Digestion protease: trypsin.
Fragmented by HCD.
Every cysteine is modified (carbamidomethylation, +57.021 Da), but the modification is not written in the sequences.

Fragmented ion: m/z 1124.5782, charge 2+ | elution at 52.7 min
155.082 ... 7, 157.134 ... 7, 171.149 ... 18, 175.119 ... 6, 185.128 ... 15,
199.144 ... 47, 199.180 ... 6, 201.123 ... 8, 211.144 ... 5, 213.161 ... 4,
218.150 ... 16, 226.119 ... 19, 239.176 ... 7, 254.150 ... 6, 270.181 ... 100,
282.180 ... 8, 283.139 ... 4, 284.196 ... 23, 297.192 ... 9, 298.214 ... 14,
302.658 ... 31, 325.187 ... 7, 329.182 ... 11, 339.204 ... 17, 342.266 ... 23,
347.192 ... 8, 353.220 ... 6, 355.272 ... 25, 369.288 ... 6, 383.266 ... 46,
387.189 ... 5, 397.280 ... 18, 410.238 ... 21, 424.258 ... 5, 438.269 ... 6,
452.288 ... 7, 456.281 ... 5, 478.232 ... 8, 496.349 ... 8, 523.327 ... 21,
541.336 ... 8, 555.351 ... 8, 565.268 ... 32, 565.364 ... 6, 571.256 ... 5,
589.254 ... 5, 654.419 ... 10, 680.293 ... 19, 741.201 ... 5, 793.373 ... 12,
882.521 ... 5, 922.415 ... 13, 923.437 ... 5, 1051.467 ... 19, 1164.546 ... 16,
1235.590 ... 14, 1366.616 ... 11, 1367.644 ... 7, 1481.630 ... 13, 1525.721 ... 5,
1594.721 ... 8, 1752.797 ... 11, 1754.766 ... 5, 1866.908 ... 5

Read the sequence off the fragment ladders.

Precursor: m/z 1124.5782; charge: 2+; neutral mass: 2247.142 Da.

The y ions, taken from the C-terminus, build up from water plus a proton (19.018):
y2 218.150: +199.132 = a gap (could be A + K, in either order)
y3 347.192: +129.042 = E
y4 478.232: +131.040 = M
y5 565.268: +87.036 = S
y6 680.293: +115.025 = D
y7 793.373: +113.080 = L/I
y8 922.415: +129.042 = E
y9 1051.467: +129.052 = E
y10 1164.546: +113.079 = L/I
y11 1235.590: +71.044 = A
y12 1366.616: +131.026 = M
y13 1481.630: +115.014 = D
y14 1594.721: +113.091 = L/I
y16 1752.797: +158.076 = a gap (could be A + S, or G + T, in either order)
From the last y ion up to MH+: 495.35 = an unresolved gap

b ladder from the N-terminus, baseline proton = 1.007:
b2 199.144: +198.137 = possibly V + V
b3 270.181: +71.037 = A
b4 383.266: +113.085 = L/I
b5 496.349: +113.083 = L/I
b7 654.419: +158.070 = a gap (could be A + S, or G + T, in either order)
b9 882.521: +228.102 = a gap (could be D + L/I, or E + V, or M + P, or N + N, in either order)

These singly charged ions give only part of the sequence: [198.137 Da]ALL[158.070 Da]LDMALEELDSME[199.132 Da]. I and L are not distinguished.

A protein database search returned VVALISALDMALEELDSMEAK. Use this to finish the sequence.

VV weighs 198.137, for the gap of 198.137.
SA weighs 158.069, for the gap of 158.070.
AK weighs 199.132, for the gap of 199.132.
The peptide's calculated mass is 2247.138 Da.

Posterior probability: 99%
Interpreted peaks: 270.18 b(3), 199.14 b(2), 383.27 b(4), 565.27 y(5), 355.27 a(4), 284.20 int VAL, 680.29 y(6), 1051.47 y(9), 171.15 a(2), 397.28 int VALI, 218.15 y(2), 1164.55 y(10), 185.13 int AL, 298.21 int ALI, 1235.59 y(11), 1481.63 y(13), 922.42 y(8), 793.37 y(7), 1752.80 y(16), 1366.62 y(12), 329.18 y(3)-H2O, 654.42 b(7), 347.19 y(3), 496.35 b(5), 478.23 y(4), 1594.72 y(14), 201.12 y(2)-NH3, 157.13 int AL-CO, 565.36 b(6)-H2O, 882.52 b(9), 387.19 int SALD